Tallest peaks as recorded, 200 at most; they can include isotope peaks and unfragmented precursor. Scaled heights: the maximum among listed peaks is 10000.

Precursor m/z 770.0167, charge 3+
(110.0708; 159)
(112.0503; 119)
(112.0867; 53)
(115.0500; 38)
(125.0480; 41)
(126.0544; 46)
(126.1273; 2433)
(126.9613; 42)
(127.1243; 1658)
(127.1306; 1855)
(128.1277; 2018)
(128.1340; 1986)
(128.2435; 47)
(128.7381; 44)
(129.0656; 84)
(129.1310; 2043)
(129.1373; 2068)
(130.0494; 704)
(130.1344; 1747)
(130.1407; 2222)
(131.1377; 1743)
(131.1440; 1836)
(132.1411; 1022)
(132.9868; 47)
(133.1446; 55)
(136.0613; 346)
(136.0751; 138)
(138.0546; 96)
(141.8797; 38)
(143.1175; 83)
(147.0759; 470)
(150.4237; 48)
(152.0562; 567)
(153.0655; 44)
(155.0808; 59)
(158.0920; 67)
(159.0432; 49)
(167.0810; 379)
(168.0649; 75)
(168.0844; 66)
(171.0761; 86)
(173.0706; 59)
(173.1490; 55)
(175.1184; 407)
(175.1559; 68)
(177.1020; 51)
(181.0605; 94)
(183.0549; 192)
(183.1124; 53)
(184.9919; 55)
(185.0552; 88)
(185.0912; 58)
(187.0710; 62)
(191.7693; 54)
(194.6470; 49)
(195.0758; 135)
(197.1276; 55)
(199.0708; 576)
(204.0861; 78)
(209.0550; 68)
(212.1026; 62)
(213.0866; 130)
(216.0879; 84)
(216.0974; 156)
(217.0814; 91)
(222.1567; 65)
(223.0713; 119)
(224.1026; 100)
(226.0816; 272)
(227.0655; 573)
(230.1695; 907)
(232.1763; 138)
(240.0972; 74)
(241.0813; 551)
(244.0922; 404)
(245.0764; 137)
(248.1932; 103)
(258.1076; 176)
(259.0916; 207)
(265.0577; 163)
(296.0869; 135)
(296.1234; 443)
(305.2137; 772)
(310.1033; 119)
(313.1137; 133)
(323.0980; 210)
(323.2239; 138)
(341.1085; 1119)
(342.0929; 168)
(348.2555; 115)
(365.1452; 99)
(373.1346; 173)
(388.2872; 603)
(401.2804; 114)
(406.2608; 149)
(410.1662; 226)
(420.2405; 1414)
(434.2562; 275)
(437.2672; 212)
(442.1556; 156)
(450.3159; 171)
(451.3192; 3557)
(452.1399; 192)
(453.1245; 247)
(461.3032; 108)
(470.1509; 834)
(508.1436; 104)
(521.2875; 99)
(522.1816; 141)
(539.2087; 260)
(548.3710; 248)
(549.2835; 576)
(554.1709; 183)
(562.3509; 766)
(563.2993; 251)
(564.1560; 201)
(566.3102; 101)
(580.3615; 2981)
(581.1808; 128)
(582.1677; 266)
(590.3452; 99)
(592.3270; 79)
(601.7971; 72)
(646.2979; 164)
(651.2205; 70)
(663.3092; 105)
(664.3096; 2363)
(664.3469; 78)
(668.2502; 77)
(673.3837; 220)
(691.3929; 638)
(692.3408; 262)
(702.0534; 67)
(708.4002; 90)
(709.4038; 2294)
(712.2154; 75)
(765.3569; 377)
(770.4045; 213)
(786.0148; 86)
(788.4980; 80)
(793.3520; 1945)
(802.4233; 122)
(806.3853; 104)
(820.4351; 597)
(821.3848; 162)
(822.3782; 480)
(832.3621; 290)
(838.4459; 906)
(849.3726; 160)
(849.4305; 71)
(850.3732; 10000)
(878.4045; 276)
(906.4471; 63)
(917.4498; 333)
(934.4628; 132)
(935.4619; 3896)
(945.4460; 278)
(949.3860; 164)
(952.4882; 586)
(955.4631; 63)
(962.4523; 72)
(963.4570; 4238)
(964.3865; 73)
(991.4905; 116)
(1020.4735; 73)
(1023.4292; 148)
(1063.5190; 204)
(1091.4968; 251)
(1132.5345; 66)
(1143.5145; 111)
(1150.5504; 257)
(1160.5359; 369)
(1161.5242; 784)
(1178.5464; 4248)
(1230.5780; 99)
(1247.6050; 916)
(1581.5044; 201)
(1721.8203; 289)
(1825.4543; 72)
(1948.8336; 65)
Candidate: [TMTpro]-DEDEGIPS[Phospho]ENEEEK[TMTpro] [99%]
Calculated monoisotopic mass: 2307.0288 Da | Precursor error: -0.2 ppm | Backbone bonds with an ion: 11 of 13 | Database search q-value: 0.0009 | Organism: Mus musculus | Order not shown by the fragments: P7-E9
Assignments: 451.3192 y1 | 580.3615 y2 | 709.4038 y3 | 838.4459 y4 | 952.4882 y5 | 420.2405 b1 | 549.2835 b2 | 664.3096 b3 | 793.3520 b4 | 850.3732 b5 | 963.4570 b6 | 562.3509 y2-H2O | 691.3929 y3-H2O | 820.4351 y4-H2O | 935.4619 y5-NH3 | 1063.5190 y6-H2O | 1150.5504 y7-H3PO4 | 1247.6050 y8-H3PO4 | 646.2979 b3-H2O | 832.3621 b5-H2O | 945.4460 b6-H2O | 521.2875 a2 | 765.3569 a4 | 822.3782 a5 | 187.0710 int(EG) | 216.0974 int(EN-CO) | 217.0814 int(ED-CO) | 226.0816 int(EN-H2O) | 227.0655 int(ED-H2O) | 241.0813 int(EE-H2O) | 244.0922 int(EN) | 245.0764 int(ED) | 259.0916 int(EE) | 265.0577 int(PS[Phospho]) | 373.1346 int(ENE) | 508.1436 int(PS[Phospho]EN) | 305.2137 whole tag | 126.1273 reporter ion | 127.1243 reporter ion | 127.1306 reporter ion | 128.1277 reporter ion | 128.1340 reporter ion | 129.1310 reporter ion | 129.1373 reporter ion | 130.1344 reporter ion | 130.1407 reporter ion | 131.1377 reporter ion | 131.1440 reporter ion | 132.1411 reporter ion | 133.1446 reporter ion

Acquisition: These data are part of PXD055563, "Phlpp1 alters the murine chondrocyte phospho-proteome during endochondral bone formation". This sample is of Mus musculus origin. Sample details: material: chondrocytes; extract: phosphopeptide enriched (Fe-NTA); fraction: 07. The digest was prepared with trypsin. Instrument = Orbitrap Fusion Lumos.